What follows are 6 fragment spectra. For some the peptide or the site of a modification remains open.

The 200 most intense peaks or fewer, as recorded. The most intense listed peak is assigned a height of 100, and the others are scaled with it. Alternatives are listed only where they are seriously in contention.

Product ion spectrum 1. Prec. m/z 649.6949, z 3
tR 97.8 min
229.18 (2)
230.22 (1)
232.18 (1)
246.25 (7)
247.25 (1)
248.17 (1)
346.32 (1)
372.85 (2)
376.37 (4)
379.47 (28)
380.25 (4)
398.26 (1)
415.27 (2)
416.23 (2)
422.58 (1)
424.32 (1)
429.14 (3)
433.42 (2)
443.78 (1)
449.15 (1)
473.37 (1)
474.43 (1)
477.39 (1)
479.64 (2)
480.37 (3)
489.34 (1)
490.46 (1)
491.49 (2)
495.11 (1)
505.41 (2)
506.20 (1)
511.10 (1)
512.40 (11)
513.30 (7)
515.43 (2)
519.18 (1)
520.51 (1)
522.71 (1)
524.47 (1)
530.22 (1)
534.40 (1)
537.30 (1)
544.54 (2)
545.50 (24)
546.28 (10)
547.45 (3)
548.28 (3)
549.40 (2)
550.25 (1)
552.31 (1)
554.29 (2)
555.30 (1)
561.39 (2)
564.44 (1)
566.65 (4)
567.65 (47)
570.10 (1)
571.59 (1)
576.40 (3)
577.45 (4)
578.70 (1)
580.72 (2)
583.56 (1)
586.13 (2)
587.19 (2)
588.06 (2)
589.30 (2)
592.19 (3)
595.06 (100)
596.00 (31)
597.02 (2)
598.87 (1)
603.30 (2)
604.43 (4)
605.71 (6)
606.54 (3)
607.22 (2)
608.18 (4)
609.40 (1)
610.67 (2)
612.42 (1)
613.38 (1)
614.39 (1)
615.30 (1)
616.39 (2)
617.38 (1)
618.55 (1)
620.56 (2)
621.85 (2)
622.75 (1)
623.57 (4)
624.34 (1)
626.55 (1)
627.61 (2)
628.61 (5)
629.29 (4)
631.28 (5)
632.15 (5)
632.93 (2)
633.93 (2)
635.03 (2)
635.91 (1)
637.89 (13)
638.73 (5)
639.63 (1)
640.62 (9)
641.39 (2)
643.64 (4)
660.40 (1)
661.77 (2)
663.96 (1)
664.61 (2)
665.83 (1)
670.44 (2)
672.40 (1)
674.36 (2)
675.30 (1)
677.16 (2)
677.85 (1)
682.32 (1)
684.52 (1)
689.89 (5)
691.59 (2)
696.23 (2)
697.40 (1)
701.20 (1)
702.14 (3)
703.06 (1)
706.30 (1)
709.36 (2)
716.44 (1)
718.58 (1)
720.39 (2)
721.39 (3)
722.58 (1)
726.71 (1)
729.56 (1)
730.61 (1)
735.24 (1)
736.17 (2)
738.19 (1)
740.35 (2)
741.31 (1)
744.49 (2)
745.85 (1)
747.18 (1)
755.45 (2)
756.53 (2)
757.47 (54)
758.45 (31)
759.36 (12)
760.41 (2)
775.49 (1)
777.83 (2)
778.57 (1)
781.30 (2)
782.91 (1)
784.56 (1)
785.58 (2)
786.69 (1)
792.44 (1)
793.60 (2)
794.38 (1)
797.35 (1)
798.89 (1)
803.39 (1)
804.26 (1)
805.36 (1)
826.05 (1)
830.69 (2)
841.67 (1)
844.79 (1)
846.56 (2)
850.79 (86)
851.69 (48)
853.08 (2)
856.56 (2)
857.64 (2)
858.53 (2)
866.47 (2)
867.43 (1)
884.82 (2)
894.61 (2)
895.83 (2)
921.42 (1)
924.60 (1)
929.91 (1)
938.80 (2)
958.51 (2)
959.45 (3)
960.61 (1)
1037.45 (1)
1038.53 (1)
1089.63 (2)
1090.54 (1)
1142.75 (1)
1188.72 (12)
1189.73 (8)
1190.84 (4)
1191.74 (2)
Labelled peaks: 376.37: y1 +K[TMT6plex]; 958.51: y6; 1089.63: y7 +M; 545.50: y7²⁺; 1188.72: y8 +V; 595.06: y8²⁺; 757.47: b5; 379.47: b5²⁺; 721.39: b11²⁺; 758.45: b5 iso1; 1090.54: y7 iso1; 1189.73: y8 iso1
Likeliest peptide: [TMT6plex]-DHMGSVMAQVRQK[TMT6plex] at M+2
Confidence in the match: 70%
Next best: none found

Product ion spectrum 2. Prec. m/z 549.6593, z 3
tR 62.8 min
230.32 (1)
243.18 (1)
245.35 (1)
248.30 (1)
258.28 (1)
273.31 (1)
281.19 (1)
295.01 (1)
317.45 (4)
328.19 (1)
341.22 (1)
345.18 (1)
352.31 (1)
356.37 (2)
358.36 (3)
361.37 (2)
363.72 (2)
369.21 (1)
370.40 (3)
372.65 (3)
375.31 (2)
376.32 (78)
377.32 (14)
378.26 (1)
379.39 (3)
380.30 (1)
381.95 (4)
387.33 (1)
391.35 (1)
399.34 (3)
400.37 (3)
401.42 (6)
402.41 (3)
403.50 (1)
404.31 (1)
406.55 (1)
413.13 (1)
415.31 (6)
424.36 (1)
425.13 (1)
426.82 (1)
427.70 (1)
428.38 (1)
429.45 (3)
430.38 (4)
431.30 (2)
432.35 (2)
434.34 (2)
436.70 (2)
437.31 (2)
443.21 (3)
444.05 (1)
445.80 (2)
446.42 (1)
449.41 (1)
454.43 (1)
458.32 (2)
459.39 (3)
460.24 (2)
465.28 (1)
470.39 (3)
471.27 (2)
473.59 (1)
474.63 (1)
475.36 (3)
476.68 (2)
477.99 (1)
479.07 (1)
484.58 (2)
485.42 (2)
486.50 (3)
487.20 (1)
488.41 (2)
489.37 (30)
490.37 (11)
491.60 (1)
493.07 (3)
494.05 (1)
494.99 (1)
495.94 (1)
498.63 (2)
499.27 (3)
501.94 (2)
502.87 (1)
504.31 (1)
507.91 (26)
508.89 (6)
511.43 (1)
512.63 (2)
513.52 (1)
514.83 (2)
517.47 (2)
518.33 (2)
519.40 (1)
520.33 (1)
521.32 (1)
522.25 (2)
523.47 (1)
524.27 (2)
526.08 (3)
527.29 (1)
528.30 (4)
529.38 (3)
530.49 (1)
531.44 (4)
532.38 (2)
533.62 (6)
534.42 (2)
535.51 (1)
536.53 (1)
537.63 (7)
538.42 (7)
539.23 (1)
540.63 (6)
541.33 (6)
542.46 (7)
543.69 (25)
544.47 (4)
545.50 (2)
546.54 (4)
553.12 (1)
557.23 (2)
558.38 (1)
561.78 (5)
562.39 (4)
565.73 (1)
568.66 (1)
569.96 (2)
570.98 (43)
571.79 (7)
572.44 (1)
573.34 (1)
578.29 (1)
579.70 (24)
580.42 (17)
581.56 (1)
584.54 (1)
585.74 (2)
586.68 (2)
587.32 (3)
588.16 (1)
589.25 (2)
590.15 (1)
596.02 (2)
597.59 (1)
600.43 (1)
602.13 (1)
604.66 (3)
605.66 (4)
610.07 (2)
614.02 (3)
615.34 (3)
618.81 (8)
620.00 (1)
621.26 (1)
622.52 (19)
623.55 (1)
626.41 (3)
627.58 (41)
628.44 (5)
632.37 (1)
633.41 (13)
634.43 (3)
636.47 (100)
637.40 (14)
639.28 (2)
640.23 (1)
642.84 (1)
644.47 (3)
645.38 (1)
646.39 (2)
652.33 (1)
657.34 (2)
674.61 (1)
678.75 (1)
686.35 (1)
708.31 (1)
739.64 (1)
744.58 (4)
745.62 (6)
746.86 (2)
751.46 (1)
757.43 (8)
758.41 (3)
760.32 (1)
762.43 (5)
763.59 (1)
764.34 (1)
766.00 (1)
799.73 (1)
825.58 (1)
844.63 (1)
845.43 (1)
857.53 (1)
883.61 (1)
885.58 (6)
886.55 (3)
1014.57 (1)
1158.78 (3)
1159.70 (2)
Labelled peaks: 376.32: y1 +K[TMT6plex]; 489.37: y2 +L; 633.41: y4 +SG; 762.43: y5 +E; 470.39: b4; 644.47: b6 +SS; 757.43: b7 +L; 885.58: b8 +Q; 507.91: b9²⁺ +E; 579.70: b11²⁺ +SG; 636.47: b12²⁺ +L; 570.98: b11-H2O²⁺; 627.58: b12-H2O²⁺; 543.69: precursor-H2O³⁺; 377.32: y1 iso1; 490.37: y2 iso1; 634.43: y4 iso1; 645.38: b6 iso1; 758.41: b7 iso1; 763.59: y5 iso1; 886.55: b8 iso1
Likeliest peptide: RLTVSSLQESGLK[TMT6plex]
Confidence in the match: 99%
Next best: none found

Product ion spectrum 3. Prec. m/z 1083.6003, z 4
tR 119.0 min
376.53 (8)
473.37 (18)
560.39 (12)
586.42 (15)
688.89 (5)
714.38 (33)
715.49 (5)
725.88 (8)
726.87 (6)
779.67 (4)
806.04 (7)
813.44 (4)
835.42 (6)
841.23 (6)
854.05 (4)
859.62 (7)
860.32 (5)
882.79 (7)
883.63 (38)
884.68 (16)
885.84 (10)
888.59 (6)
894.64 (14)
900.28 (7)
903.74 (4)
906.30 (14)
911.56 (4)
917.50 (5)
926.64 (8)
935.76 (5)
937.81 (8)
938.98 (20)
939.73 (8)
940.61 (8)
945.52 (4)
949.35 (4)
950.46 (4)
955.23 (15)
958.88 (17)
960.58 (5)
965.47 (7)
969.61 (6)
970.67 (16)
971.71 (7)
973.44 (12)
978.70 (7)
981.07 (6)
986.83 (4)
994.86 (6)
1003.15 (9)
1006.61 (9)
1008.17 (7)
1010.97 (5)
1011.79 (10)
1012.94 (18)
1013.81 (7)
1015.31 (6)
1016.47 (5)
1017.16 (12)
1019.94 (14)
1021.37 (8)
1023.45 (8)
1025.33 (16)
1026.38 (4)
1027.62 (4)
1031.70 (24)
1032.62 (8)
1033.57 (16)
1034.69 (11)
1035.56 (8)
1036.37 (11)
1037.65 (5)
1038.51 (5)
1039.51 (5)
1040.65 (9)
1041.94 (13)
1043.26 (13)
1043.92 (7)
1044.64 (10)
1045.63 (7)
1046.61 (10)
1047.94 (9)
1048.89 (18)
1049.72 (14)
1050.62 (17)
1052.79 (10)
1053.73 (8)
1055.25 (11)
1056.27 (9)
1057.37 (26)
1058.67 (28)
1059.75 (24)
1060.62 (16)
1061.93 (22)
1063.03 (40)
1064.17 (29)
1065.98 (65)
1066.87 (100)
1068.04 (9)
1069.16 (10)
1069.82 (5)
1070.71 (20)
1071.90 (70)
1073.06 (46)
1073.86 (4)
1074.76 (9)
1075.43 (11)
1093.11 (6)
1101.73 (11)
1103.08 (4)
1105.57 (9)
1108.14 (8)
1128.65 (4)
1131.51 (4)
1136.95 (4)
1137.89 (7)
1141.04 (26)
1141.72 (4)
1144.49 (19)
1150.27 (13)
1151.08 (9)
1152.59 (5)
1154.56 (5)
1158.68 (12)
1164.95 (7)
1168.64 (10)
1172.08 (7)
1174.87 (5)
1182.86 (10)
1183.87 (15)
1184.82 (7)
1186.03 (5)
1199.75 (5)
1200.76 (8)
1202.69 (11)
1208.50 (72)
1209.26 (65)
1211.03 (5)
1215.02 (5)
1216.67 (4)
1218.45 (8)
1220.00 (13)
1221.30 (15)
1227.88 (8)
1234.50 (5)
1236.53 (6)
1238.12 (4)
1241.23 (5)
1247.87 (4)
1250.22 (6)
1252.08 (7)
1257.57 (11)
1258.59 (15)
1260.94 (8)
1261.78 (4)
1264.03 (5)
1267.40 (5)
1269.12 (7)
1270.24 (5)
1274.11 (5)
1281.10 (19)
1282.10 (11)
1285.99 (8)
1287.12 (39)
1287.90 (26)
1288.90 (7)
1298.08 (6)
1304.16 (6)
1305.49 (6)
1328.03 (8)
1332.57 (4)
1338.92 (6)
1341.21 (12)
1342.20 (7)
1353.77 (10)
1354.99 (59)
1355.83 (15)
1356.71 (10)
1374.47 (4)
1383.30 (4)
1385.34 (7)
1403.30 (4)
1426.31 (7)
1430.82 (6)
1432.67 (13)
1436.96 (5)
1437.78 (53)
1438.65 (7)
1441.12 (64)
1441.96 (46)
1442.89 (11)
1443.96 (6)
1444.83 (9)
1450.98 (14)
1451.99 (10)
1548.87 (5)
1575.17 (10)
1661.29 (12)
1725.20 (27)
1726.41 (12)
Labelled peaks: 473.37: y2 +PK[TMT6plex]; 560.39: y3 +S; 883.63: y6 +PLL; 1011.79: y7 +Q; 1183.87: y9 +TA; 1353.77: y11 +GL; 1450.98: y12 +P; 1027.62: b9; 1003.15: b18²⁺; 1031.70: b19²⁺ +G; 1144.49: b21²⁺ +PQ[Deamidated]; 1208.50: b22²⁺ +Q; 1341.21: b25²⁺ +PPA; 1441.12: b27²⁺ +SL; 1575.17: b30²⁺ +PGL; 1725.20: b33²⁺ +TAQ; 884.68: y6 iso1; 1184.82: y9 iso1; 1451.99: y12 iso1
Likeliest peptide: [TMT6plex]-SPASSSLPAFLPTTHSPPGPQ[Deamidated]QPPASLPGLTAQPLLSPK[TMT6plex]
Confidence in the match: 45%
Next best: [TMT6plex]-SPASSSLPAFLPTTHSPPGPQQ[Deamidated]PPASLPGLTAQPLLSPK[TMT6plex] 25%; [TMT6plex]-SPASSSLPAFLPTTHSPPGPQQPPASLPGLTAQPLLSPK[TMT6plex] at M+1 10%

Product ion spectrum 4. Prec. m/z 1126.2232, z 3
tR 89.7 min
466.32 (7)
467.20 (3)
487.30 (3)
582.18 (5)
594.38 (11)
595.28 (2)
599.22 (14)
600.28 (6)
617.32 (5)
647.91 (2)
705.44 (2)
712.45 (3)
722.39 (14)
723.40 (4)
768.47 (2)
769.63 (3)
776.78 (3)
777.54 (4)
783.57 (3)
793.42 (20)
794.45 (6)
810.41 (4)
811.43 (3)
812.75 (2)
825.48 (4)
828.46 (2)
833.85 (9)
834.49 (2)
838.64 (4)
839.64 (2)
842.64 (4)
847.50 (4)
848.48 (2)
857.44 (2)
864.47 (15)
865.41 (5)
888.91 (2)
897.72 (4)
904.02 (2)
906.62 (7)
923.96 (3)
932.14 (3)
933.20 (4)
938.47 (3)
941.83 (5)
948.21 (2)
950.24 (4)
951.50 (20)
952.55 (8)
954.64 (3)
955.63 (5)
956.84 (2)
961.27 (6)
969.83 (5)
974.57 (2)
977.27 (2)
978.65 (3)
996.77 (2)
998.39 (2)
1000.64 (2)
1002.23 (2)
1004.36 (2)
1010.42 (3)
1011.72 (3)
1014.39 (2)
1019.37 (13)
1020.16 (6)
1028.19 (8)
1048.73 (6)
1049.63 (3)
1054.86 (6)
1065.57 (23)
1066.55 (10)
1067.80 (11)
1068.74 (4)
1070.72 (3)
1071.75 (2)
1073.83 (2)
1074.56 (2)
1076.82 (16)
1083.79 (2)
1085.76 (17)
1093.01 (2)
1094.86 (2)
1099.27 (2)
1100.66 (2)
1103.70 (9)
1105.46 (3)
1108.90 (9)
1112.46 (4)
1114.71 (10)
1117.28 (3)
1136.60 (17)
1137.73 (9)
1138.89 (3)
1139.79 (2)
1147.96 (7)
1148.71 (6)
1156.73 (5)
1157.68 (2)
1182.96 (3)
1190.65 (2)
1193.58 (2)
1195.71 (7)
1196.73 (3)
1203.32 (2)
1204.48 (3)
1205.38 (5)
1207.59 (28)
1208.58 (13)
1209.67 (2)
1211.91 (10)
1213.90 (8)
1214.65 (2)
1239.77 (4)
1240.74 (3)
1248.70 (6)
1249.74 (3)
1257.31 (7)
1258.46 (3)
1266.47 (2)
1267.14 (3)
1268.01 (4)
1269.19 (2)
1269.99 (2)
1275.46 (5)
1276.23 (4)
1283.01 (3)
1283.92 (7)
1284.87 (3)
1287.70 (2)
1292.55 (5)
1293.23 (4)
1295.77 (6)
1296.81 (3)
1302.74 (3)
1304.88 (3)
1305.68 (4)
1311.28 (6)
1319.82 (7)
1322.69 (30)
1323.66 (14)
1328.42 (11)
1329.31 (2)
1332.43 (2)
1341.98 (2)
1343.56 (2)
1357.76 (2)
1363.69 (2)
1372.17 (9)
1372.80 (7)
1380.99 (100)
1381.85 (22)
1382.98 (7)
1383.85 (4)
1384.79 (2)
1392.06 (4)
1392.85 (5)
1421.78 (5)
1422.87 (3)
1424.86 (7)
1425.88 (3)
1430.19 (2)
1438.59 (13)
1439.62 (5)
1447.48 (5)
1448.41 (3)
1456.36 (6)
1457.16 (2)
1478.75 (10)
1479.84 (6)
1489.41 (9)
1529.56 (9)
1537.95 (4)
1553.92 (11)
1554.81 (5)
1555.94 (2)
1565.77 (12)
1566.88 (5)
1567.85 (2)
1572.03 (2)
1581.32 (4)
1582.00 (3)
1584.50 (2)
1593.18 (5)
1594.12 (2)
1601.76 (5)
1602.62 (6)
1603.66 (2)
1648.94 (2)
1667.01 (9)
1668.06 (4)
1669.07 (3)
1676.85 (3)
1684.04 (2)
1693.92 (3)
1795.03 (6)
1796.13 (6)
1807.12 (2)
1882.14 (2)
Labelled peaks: 466.32: y3 +YQR; 594.38: y4 +Q; 722.39: y5 +Q; 793.42: y6 +A; 864.47: y7 +A; 951.50: y8 +S; 1065.57: y9 +N; 1136.60: y10 +A; 1207.59: y11 +A; 1322.69: y12 +D; 1421.78: y13 +V; 1478.75: y14 +G; 1565.77: y15 +S; 1693.92: y16 +Q; 1211.91: y20²⁺; 1380.99: y23²⁺ +PLQ; 1438.59: y24²⁺ +D; 617.32: b6; 1028.19: b17²⁺; 1085.76: b18²⁺ +D; 1328.42: b24²⁺; 599.22: b6-H2O; 1076.82: b18-H2O²⁺; 467.20: y3 iso1; 595.28: y4 iso1; 723.40: y5 iso1; 794.45: y6 iso1; 865.41: y7 iso1; 952.55: y8 iso1; 1066.55: y9 iso1; 1137.73: y10 iso1; 1208.58: y11 iso1; 1323.66: y12 iso1; 1422.87: y13 iso1; 1479.84: y14 iso1; 1566.88: y15 iso1
Likeliest peptide: QSGQTDPLQK[TMT6plex]EELQSGVDAANSAAQQYQR
Confidence in the match: 99%
Next best: none found

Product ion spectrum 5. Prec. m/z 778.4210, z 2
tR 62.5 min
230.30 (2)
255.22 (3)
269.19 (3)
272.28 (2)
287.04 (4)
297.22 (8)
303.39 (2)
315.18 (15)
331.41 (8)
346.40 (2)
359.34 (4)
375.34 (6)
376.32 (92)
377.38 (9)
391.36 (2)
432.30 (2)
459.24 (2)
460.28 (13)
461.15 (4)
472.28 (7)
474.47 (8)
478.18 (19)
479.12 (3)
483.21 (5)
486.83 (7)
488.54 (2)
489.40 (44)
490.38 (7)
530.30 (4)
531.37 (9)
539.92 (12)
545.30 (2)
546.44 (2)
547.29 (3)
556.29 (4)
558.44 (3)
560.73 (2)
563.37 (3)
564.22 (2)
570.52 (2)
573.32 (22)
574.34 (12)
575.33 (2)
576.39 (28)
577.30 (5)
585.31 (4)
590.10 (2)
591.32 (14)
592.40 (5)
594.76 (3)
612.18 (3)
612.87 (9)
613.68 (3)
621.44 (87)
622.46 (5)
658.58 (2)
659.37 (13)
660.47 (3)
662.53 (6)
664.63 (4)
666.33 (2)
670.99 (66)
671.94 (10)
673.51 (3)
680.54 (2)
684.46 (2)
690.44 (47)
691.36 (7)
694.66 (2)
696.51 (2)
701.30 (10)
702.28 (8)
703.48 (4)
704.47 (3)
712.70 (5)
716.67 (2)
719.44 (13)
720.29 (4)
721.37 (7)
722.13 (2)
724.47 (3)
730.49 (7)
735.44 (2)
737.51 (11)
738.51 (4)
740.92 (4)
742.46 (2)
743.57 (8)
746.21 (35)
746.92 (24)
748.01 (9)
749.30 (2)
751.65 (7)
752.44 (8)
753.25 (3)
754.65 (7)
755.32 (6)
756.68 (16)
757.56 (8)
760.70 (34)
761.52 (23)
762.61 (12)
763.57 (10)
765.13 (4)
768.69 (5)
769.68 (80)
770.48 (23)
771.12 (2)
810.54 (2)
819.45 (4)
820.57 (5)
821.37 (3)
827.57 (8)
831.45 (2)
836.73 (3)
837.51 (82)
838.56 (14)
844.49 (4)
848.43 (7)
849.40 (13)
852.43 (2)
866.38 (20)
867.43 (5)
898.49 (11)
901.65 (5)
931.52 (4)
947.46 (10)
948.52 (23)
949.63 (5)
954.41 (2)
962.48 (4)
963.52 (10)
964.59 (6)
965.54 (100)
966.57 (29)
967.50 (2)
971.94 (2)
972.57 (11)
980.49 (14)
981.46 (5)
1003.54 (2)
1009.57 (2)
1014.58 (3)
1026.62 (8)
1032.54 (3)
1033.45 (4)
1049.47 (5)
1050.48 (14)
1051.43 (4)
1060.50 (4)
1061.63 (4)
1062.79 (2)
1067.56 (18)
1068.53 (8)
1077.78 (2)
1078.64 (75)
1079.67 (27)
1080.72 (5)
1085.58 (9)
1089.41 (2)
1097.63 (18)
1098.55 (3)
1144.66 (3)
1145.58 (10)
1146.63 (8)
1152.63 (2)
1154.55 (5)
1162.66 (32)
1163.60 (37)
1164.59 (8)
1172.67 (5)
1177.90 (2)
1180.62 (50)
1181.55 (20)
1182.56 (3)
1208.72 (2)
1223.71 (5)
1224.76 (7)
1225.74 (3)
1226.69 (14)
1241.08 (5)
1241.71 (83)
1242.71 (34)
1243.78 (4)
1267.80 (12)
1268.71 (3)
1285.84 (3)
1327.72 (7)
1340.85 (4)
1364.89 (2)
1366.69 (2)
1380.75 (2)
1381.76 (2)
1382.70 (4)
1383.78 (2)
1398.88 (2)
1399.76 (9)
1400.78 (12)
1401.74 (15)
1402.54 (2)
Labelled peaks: 376.32: y1 +K[TMT6plex]; 489.40: y2 +L; 576.39: y3 +S; 690.44: y4 +N; 837.51: y5 +M[Oxidation]; 965.54: y6 +Q; 1078.64: y7 +L; 539.92: y7²⁺; 1241.71: y8 +Y; 621.44: y8²⁺; 315.18: b3 +NSL; 478.18: b4 +Y; 591.32: b5 +L; 719.44: b6 +Q; 866.38: b7 +M[Oxidation]; 980.49: b8 +N; 1067.56: b9 +S; 1180.62: b10 +L; 558.44: y3-H2O; 819.45: y5-H2O; 948.52: y6-NH3; 1223.71: y8-H2O; 297.22: b3-H2O; 460.28: b4-H2O; 573.32: b5-H2O; 701.30: b6-H2O; 848.43: b7-H2O; 849.40: b7-NH3; 962.48: b8-H2O; 963.52: b8-NH3; 1049.47: b9-H2O; 1050.48: b9-NH3; 1162.66: b10-H2O; 1163.60: b10-NH3; 769.68: precursor-H2O²⁺; 377.38: y1 iso1; 479.12: b4 iso1; 490.38: y2 iso1; 577.30: y3 iso1; 592.40: b5 iso1; 720.29: b6 iso1; 838.56: y5 iso1; 867.43: b7 iso1; 949.63: y6-NH3 iso1; 964.59: b8-NH3 iso1; 966.57: y6 iso1; 981.46: b8 iso1; 1051.43: b9-NH3 iso1; 1068.53: b9 iso1; 1079.67: y7 iso1; 1164.59: b10-NH3 iso1; 1181.55: b10 iso1; 1242.71: y8 iso1
Likeliest peptide: NSLYLQM[Oxidation]NSLK[TMT6plex]
Confidence in the match: 99%
Next best: none found

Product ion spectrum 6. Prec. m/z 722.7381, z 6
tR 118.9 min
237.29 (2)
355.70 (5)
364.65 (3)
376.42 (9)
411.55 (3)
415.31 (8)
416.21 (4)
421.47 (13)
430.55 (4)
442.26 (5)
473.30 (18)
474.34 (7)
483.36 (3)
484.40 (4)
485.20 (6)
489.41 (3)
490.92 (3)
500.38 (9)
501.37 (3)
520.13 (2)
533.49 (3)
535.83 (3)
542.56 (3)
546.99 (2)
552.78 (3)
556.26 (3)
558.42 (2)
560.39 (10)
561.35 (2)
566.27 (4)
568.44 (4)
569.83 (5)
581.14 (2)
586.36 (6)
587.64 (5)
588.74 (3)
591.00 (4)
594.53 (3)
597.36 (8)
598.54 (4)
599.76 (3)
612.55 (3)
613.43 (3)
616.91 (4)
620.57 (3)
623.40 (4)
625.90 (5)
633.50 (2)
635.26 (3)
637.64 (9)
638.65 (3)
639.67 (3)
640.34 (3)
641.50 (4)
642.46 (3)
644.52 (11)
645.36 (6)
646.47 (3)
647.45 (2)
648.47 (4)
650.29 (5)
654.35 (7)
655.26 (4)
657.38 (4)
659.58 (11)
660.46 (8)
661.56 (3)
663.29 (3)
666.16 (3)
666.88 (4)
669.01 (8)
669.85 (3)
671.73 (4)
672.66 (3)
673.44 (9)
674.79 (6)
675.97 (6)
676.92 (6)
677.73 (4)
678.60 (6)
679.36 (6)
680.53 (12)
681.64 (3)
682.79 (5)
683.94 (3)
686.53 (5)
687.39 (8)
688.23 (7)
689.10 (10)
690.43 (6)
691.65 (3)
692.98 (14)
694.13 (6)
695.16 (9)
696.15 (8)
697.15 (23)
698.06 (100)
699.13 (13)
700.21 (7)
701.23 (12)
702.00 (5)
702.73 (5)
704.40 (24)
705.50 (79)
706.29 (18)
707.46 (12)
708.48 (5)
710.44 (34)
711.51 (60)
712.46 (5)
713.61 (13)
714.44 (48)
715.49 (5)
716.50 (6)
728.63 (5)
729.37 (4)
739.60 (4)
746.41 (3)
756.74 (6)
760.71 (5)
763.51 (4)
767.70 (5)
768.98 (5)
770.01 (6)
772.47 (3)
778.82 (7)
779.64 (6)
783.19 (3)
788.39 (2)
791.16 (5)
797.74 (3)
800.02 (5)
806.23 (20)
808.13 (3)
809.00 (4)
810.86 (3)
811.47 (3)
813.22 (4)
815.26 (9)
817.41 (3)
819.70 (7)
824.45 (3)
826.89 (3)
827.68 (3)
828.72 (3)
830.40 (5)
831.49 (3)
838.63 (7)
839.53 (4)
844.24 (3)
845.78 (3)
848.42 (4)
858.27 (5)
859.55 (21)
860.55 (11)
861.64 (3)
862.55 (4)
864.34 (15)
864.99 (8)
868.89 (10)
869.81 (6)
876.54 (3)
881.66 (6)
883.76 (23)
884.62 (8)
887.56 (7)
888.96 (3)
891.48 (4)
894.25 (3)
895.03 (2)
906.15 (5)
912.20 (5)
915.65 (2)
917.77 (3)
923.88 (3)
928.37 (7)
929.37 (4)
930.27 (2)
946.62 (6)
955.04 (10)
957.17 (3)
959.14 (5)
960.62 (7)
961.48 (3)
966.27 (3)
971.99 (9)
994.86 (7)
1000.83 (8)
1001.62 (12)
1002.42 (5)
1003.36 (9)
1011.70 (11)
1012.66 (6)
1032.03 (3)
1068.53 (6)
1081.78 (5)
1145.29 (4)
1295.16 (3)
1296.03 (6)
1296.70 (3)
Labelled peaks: 376.42: y1 +K[TMT6plex]; 473.30: y2 +P; 560.39: y3 +S; 673.44: y4 +L; 883.76: y6 +PL; 1011.70: y7 +Q; 659.58: b5; 746.41: b6 +S; 859.55: b7 +L; 644.52: b11²⁺; 1003.36: b18²⁺; 474.34: y2 iso1; 561.35: y3 iso1; 860.55: b7 iso1; 884.62: y6 iso1; 1012.66: y7 iso1
Likeliest peptide: [TMT6plex]-SPASSSLPAFLPTTHSPPGPQQPPASLPGLTAQPLLSPK[TMT6plex] at M+1
Confidence in the match: 90%
Next best: none found

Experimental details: Sampled organism(s): Homo sapiens. Experimental condition: material: GFP-trap pulldown from cultured cells; treatment: GFP-trap pull-down; method: TMT 10plex, high-pH fractionated, SPS-MS3, Proteome Discoverer result file. The protein sample was treated with trypsin for digestion. Method used for fragmentation: CID. MS2 resolution: low (0.5 m/z tolerance).